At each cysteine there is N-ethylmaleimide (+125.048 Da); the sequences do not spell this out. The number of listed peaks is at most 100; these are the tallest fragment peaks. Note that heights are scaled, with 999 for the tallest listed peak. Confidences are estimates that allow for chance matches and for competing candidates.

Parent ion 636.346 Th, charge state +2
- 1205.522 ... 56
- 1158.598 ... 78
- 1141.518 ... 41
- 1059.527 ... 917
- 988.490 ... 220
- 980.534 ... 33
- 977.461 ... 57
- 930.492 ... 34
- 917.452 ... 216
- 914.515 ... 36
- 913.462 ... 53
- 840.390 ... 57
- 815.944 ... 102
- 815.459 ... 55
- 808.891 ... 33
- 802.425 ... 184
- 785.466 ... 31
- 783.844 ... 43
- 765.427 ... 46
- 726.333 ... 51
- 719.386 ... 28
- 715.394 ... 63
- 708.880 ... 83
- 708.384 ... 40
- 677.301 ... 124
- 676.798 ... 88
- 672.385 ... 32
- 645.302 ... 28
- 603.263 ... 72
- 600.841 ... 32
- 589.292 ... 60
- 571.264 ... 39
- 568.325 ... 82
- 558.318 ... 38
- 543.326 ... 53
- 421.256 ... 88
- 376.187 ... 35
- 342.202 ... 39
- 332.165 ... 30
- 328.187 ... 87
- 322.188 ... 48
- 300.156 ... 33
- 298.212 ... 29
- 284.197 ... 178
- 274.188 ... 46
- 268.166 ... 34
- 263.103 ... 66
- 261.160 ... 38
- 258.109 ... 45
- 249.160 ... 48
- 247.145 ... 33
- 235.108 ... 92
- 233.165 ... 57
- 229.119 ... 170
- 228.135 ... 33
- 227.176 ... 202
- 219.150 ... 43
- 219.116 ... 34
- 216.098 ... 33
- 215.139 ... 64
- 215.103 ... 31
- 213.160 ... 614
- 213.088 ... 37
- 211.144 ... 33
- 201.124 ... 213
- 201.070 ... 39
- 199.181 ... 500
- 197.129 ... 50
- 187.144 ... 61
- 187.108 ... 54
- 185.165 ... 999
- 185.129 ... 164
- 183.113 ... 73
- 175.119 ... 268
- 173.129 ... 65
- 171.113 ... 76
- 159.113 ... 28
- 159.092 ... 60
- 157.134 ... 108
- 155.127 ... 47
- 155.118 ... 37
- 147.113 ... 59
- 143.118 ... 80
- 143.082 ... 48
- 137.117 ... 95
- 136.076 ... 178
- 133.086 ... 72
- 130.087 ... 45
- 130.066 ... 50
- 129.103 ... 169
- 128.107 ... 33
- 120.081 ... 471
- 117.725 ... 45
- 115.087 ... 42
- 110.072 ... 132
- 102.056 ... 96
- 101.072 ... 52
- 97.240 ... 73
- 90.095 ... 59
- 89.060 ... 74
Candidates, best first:
  IVAADSFFVFR [0.99]
Bond coverage: 10 of 10
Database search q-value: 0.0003
Order not shown by the fragments: none
Identified fragments: 175.119 = y1 | 322.188 = y2 | 421.256 = y3 | 568.325 = y4 | 715.394 = y5 | 802.425 = y6 | 917.452 = y7 | 988.490 = y8 | 1059.527 = y9 | 1158.598 = y10 | 213.160 = b2 | 284.197 = b3 | 185.165 = a2 | 115.087 = int AA-CO | 143.082 = int AA | 143.118 = int VA-CO | 171.113 = int VA | 219.150 = int FV-CO | 235.108 = int SF | 247.145 = int FV | 258.109 = int AAD | 120.081 = imm F

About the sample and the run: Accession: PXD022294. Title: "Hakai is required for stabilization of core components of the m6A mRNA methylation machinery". The sample is from Drosophila melanogaster. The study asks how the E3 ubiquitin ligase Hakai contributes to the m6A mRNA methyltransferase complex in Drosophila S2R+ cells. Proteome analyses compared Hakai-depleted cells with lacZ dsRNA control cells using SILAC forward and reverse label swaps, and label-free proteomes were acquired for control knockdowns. Sample details: strain: S2R+; material: cells; silac mix: Hakai knockdown (heavy) vs lacZ control knockdown (light), forward. Enzyme used for proteolysis: trypsin. The instrument in this experiment was Q Exactive Plus; ions were fragmented by HCD.